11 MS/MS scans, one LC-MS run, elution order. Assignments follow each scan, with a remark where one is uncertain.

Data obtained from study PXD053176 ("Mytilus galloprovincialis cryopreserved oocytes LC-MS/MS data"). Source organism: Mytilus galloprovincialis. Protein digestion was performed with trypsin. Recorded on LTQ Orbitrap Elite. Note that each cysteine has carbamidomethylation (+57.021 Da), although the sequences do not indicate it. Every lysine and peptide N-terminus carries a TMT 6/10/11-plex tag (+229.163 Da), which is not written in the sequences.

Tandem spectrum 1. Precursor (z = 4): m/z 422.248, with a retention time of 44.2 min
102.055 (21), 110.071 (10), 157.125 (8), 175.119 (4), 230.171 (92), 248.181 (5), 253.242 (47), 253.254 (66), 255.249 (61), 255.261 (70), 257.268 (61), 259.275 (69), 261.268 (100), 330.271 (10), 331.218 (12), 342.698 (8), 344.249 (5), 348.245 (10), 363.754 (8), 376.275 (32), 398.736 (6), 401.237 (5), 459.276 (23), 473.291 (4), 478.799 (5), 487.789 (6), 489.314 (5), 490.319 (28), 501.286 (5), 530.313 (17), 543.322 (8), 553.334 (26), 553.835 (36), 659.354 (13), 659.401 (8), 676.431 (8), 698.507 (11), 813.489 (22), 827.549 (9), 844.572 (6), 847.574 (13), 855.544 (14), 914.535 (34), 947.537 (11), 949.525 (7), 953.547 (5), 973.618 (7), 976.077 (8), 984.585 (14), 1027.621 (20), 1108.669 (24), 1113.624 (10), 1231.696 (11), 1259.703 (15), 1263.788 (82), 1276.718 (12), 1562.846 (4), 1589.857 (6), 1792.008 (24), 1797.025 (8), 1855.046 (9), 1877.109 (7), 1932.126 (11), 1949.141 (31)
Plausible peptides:
  TQAELTHSGRK, probability 0.99
Peak annotations: 230.171 [whole tag], 914.535 [y6], 376.275 [y1], 459.276 [b2], 813.489 [y5], 102.055 [immonium E], 1027.621 [y7], 530.313 [b3], 659.354 [b4], 331.218 [b1], 110.071 [immonium H], 659.401 [y4-NH3], 676.431 [y4], 398.736 [y5-NH3++]

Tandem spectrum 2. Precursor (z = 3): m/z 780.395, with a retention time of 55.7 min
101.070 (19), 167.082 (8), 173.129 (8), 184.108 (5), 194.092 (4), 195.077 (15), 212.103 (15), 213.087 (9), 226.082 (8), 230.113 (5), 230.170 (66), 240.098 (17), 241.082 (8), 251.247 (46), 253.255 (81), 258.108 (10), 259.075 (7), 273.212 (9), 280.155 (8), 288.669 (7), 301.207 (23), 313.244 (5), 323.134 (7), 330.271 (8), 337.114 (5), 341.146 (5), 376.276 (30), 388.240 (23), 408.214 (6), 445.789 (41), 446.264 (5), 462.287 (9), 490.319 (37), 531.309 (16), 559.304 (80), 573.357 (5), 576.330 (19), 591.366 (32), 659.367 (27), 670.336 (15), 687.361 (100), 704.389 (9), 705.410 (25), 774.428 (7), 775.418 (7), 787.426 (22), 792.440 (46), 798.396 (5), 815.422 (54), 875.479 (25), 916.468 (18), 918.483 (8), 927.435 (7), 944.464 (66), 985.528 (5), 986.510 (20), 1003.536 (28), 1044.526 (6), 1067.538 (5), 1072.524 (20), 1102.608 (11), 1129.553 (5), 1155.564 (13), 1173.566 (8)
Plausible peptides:
  ASGNQQEQTVQM(ox)SNTNK, probability 0.99
From protein: Hemicentin (MGAL_10B047027, A0A8B6FU41)
Peak annotations: 687.361 [b5], 559.304 [b4], 230.170 [whole tag], 944.464 [b7], 815.422 [b6], 792.440 [y5], 490.319 [y2], 591.366 [y3], 376.276 [y1], 1003.536 [y7-CH4SO], 659.367 [a5], 705.410 [y4], 875.479 [y6-CH4SO], 388.240 [b2], 301.207 [b1], 787.426 [a6], 1072.524 [b8], 101.070 [immonium Q], 916.468 [a7], 240.098 [internal QE-H2O], 531.309 [a4], 670.336 [b5-NH3], 212.103 [internal QT-H2O], 1155.564 [b9-H2O], 1102.608 [y8-CH4SO], 258.108 [internal QE], 273.212 [a1], 1173.566 [b9], 775.418 [y5-NH3], 774.428 [y5-H2O], 927.435 [b7-NH3], 1044.526 [a8], 573.357 [y3-H2O], 1067.538 [y7], 798.396 [b6-NH3], 230.113 [internal QT]

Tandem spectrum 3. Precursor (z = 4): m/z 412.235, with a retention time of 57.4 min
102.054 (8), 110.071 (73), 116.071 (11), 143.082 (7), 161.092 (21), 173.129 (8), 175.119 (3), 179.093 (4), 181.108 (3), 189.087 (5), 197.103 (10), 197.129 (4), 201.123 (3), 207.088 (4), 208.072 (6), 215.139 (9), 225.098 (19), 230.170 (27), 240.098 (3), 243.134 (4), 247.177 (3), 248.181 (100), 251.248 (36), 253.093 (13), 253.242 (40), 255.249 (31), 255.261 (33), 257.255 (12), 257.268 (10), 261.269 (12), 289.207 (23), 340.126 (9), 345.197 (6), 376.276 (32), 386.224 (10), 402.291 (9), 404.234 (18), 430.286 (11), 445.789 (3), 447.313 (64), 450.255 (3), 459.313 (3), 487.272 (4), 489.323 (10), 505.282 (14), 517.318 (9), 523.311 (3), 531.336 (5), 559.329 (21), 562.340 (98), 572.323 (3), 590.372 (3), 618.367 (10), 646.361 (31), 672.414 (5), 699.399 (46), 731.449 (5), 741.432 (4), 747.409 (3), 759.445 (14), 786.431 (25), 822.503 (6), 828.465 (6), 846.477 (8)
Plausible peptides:
  TSSLEISHDAK, probability 0.99
From protein: Uncharacterized protein (MGAL_10B061816, A0A8B6HNF3)
Peak annotations: 562.340 [y3], 110.071 [immonium H], 447.313 [y2], 699.399 [y4], 376.276 [y1], 230.170 [whole tag], 786.431 [y5], 505.282 [b3], 430.286 [y2-NH3], 618.367 [b4], 340.126 [internal SHD], 102.054 [immonium E], 487.272 [b3-H2O], 590.372 [a4], 747.409 [b5]

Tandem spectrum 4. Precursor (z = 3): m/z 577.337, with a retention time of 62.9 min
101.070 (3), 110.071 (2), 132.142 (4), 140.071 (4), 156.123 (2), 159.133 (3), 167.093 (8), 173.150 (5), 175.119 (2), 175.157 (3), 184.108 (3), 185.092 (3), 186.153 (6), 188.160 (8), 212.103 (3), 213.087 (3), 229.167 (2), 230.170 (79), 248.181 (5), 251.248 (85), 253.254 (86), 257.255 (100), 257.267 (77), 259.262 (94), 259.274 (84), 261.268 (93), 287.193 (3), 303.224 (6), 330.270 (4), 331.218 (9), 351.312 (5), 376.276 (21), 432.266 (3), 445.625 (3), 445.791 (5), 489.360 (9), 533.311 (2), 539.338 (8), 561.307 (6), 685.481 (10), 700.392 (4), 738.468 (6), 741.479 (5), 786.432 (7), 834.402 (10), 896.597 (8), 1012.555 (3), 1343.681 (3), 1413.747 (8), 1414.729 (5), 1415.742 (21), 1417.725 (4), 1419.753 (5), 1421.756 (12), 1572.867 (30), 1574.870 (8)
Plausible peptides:
  TTETGDKYK, probability 0.90
From protein: PSI domain-containing protein (MGAL_10B023882, A0A8B6E0B4)
Peak annotations: 230.170 [whole tag], 376.276 [y1], 834.402 [b6], 331.218 [b1], 539.338 [y2], 896.597 [y3], 561.307 [b3], 303.224 [a1], 700.392 [y8++], 432.266 [b2], 533.311 [a3]

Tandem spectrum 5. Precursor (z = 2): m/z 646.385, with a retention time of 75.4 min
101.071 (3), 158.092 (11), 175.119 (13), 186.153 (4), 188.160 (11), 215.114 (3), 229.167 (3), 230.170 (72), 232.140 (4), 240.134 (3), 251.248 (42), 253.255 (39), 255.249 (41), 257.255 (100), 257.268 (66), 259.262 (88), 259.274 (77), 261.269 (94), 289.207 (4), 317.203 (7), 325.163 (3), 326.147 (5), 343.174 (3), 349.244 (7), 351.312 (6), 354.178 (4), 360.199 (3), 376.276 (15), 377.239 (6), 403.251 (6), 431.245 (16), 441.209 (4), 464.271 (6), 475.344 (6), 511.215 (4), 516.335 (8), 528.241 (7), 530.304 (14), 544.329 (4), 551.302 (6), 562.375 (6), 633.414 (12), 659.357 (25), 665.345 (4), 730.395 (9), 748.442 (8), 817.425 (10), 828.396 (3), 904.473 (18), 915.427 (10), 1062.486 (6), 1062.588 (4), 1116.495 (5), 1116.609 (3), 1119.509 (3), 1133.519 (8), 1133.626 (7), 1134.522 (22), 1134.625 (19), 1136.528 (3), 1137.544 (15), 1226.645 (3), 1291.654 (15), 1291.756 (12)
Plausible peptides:
  SNIDASVK, probability 0.90
From protein: Cadherin domain-containing protein (MGAL_10B071364, A0A8B6GGN1)
Peak annotations: 230.170 [whole tag], 659.357 [b4], 431.245 [b2], 376.276 [y1], 633.414 [y4], 1291.756 [precursor], 817.425 [b6], 730.395 [b5], 748.442 [y5], 516.335 [a3], 317.203 [b1], 403.251 [a2], 562.375 [y3], 475.344 [y2], 544.329 [b3], 289.207 [a1]

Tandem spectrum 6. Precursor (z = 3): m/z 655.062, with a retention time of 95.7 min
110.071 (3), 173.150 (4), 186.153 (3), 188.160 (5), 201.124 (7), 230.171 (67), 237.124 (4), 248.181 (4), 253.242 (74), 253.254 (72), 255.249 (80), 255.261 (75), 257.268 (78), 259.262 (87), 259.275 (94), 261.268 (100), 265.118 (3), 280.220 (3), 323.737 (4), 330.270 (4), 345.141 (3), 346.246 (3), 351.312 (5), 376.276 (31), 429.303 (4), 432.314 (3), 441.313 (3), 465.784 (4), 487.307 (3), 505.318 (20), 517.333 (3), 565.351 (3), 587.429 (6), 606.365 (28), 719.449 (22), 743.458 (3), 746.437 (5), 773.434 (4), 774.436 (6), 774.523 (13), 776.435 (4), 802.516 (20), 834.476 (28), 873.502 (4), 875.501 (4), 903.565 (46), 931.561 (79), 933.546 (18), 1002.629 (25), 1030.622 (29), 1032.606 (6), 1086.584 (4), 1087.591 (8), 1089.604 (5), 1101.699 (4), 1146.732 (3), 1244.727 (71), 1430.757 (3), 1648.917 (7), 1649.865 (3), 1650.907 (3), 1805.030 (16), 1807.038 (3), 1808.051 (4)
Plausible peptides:
  KSQEVVDLTEK, probability 0.99
Peak annotations: 931.561 [b4], 1244.727 [b7], 230.171 [whole tag], 903.565 [a4], 376.276 [y1], 1030.622 [b5], 606.365 [y3], 834.476 [y5], 1002.629 [a5], 719.449 [y4], 505.318 [y2], 802.516 [b3], 933.546 [y6], 774.523 [a3], 1032.606 [y7], 587.429 [b1], 487.307 [y2-H2O], 565.351 [b6++], 345.141 [internal SQE]

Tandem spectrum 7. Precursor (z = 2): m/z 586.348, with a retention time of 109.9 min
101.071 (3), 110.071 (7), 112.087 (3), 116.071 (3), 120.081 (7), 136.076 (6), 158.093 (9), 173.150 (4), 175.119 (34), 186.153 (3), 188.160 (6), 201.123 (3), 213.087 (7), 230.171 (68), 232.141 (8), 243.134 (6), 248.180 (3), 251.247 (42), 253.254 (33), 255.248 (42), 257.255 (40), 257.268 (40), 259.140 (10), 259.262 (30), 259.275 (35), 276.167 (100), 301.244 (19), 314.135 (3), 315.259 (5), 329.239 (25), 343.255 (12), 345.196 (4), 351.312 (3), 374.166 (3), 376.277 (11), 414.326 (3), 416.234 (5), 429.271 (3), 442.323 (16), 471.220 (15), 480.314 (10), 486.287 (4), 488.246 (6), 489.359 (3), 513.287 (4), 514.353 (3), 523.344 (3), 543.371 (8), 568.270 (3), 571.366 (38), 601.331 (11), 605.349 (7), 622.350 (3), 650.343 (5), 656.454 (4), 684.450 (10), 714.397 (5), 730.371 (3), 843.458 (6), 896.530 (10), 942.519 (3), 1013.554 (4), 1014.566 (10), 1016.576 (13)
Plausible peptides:
  VIELPDTR, probability 0.40
  VIEPLDTR, probability 0.35
Two adjacent residues could be the other way round.
Peak annotations (first sequence): 276.167 [y2], 230.171 [whole tag], 571.366 [b3], 175.119 [y1], 329.239 [b1], 301.244 [a1], 442.323 [b2], 471.220 [y4-NH3], 601.331 [y5], 684.450 [b4], 896.530 [b6], 259.140 [y2-NH3], 158.093 [y1-NH3], 543.371 [a3], 488.246 [y4], 843.458 [y7], 656.454 [a4], 112.087 [immonium R-NH3], 730.371 [y6], 374.166 [y3-NH3], 414.326 [a2], 314.135 [internal PDT]

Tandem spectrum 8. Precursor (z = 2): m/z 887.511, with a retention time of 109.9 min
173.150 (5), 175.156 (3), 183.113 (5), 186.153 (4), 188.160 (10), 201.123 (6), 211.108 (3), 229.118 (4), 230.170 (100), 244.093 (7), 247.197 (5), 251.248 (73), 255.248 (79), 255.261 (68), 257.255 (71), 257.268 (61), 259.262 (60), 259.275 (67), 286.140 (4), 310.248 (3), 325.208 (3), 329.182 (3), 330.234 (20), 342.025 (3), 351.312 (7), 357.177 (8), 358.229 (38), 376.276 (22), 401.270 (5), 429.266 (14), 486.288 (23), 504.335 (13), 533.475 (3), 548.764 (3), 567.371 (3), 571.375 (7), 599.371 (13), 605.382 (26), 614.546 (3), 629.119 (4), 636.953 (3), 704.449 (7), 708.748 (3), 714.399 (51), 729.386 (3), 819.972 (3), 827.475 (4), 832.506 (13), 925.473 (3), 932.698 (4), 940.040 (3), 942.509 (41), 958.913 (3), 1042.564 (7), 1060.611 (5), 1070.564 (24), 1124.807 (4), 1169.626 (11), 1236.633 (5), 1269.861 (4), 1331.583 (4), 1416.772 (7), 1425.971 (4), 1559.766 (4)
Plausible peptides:
  QAGIDIDQVTQK, probability 0.99
From protein: Sulfite oxidase (MGAL_10B073929, A0A8B6CNQ4)
Peak annotations: 230.170 [whole tag], 714.399 [b5], 942.509 [b7], 358.229 [b1], 605.382 [y3], 1070.564 [b8], 486.288 [b3], 376.276 [y1], 330.234 [a1], 429.266 [b2], 504.335 [y2], 599.371 [b4], 832.506 [y5], 1169.626 [b9], 357.177 [internal IDQ], 704.449 [y4], 571.375 [a4], 1060.611 [y7], 401.270 [a2], 827.475 [b6], 286.140 [internal GID], 925.473 [b7-NH3], 329.182 [internal QVT]

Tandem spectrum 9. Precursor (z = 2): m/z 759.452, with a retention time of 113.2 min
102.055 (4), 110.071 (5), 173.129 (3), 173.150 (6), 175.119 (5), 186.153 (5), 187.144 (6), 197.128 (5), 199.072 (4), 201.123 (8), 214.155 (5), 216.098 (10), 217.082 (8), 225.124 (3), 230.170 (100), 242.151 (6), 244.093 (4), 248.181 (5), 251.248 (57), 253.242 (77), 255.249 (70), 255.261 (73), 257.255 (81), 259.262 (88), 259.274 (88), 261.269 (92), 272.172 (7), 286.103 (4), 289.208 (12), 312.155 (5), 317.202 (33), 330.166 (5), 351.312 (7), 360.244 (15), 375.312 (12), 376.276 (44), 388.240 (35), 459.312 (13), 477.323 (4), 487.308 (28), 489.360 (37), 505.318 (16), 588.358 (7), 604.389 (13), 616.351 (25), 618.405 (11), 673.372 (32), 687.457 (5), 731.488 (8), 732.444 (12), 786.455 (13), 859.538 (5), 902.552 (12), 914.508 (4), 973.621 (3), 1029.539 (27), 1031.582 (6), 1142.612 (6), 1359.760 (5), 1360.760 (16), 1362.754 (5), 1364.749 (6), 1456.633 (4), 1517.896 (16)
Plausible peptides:
  SAVEGLQDLK, probability 0.99
From protein: histidine--tRNA ligase (MGAL_10B004419, A0A8B6BNN2)
Peak annotations: 230.170 [whole tag], 376.276 [y1], 489.360 [y2], 388.240 [b2], 317.202 [b1], 673.372 [b5], 487.308 [b3], 1029.539 [b8], 616.351 [b4], 1517.896 [precursor], 360.244 [a2], 459.312 [a3], 604.389 [y3], 786.455 [b6], 902.552 [y6], 289.208 [a1], 732.444 [y4], 588.358 [a4], 914.508 [b7], 102.055 [immonium E]

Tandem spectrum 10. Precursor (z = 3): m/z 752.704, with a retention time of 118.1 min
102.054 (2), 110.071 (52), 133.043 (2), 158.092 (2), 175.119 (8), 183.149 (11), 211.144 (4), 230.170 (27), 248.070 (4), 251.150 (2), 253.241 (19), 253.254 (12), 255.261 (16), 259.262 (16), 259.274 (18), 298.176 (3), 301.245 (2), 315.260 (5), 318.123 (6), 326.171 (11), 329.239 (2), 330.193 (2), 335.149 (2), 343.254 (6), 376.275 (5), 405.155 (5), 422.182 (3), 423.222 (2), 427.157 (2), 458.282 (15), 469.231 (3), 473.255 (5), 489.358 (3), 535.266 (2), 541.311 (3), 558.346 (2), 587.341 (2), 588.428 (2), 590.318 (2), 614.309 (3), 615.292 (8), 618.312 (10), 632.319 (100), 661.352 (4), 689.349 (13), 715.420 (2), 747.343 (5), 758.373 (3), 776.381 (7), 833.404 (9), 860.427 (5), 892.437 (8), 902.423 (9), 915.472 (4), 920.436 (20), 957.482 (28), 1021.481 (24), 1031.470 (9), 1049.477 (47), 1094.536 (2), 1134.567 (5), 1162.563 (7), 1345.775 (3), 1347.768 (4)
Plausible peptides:
  LDCASGSEIHPLDPLSCR, probability 0.99
From protein: Uncharacterized protein (MGAL_10B058600, A0A8B6F3H4)
Peak annotations: 632.319 [y5], 110.071 [immonium H], 1049.477 [b8], 957.482 [y8], 230.170 [whole tag], 1021.481 [a8], 920.436 [b7], 458.282 [b2], 689.349 [b4], 326.171 [internal PLD], 183.149 [internal PL-CO], 618.312 [b3], 902.423 [b7-H2O], 833.404 [b6], 1031.470 [b8-H2O], 892.437 [a7], 615.292 [y5-NH3], 175.119 [y1], 776.381 [b5], 1162.563 [b9], 318.123 [y2-NH3], 343.254 [b1], 1134.567 [a9], 747.343 [y6], 405.155 [y3-NH3], 315.260 [a1], 860.427 [y7], 661.352 [a4], 211.144 [internal PL], 248.070 [internal SC], 614.309 [y5-H2O], 758.373 [b5-H2O], 298.176 [internal PLS], 422.182 [y3], 102.054 [immonium E], 335.149 [y2], 423.222 [internal PLDP], 535.266 [y4], 590.318 [a3], 251.150 [internal IH], 1094.536 [y9], 158.092 [y1-NH3], 133.043 [immonium C(cam)]

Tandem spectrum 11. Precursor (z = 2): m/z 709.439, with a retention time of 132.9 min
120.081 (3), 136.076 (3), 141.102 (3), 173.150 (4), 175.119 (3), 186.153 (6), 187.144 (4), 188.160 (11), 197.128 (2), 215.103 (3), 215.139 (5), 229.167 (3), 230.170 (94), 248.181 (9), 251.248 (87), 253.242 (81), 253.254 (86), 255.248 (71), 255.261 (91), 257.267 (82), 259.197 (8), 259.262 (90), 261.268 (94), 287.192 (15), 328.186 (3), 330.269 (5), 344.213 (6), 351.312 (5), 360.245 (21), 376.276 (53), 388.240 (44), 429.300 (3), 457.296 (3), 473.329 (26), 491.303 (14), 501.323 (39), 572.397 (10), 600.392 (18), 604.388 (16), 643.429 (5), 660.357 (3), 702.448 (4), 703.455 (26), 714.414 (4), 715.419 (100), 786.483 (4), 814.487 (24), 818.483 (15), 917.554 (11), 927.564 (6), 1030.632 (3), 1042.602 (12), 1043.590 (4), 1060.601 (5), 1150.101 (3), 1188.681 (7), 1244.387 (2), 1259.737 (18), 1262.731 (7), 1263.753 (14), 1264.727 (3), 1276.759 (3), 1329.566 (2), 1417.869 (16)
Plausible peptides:
  GTIVDVLDK, probability 0.99
From protein: Peroxisomal multifunctional enzyme type 2 (MGAL_10B024221, A0A8B6HP91)
Peak annotations: 715.419 [b5], 230.170 [whole tag], 376.276 [y1], 388.240 [b2], 501.323 [b3], 703.455 [y4], 473.329 [a3], 814.487 [b6], 360.245 [a2], 600.392 [b4], 604.388 [y3], 1417.869 [precursor], 287.192 [b1], 818.483 [y5], 491.303 [y2], 1042.602 [b8], 917.554 [y6], 572.397 [a4], 259.197 [a1], 927.564 [b7], 328.186 [internal IVD], 1030.632 [y7]